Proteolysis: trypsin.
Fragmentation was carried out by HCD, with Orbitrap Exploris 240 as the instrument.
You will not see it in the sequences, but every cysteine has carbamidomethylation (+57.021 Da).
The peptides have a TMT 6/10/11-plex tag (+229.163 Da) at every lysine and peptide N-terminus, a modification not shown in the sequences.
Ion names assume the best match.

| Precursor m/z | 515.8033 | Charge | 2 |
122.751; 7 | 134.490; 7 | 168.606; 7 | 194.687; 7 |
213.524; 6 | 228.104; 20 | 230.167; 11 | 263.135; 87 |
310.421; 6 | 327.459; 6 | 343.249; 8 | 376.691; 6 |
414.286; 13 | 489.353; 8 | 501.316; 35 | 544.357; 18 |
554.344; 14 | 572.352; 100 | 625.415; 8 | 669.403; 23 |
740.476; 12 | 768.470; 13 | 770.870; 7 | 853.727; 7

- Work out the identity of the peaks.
    572.352 b4+
  263.135 y2+
  501.316 b3+
  669.403 b5+
  544.357 a4+
  554.344 b4-H2O+
  414.286 b2+
  768.470 b6+
  740.476 a6+
  230.167 intact tag
  343.249 b1+

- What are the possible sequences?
  LASAPVPF [0.99]

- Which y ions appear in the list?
  y2.

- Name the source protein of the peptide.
  E3 ubiquitin-protein ligase UBR4 (Ubr4, A2AN08), residues 1943 to 1950.

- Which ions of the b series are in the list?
  b1, b2, b3, b4, b5 and b6.